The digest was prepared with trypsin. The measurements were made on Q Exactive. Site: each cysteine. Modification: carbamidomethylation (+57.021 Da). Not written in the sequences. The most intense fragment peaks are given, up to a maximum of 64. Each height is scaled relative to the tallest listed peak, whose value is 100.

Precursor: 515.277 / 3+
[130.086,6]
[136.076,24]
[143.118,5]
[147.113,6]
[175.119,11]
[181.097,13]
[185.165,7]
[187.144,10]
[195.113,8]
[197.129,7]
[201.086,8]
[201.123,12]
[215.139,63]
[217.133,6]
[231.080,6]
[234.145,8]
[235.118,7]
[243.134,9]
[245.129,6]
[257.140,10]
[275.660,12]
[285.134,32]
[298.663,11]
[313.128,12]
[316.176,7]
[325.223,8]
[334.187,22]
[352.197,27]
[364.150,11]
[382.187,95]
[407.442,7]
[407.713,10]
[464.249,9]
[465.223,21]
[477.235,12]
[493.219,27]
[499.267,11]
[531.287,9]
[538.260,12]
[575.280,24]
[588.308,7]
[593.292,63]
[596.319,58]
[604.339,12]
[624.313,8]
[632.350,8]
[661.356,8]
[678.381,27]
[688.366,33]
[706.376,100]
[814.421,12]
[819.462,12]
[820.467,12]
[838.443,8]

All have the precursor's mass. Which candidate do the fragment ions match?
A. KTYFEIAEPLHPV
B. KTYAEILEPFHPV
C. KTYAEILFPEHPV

The peptide is KTYAEILEPFHPV (B).

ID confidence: 99%
Peak annotations:
imm(Y)	136.076
y2-H2O	197.129
AE internal	201.086
y2	215.139
PF-CO internal	217.133
HP internal	235.118
EI internal	243.134
PF internal	245.129
FH-CO internal	257.140
FH internal	285.134
y5++	298.663
y3-H2O	334.187
y3	352.197
YAE internal	364.150
PFH internal	382.187
b4	464.249
YAEI internal	477.235
y4	499.267
b5-H2O	575.280
b10-NH3++	588.308
b5	593.292
y5	596.319
a6	678.381
b6-H2O	688.366
b6	706.376
b7	819.462
b7 M+1	820.467
y7	838.443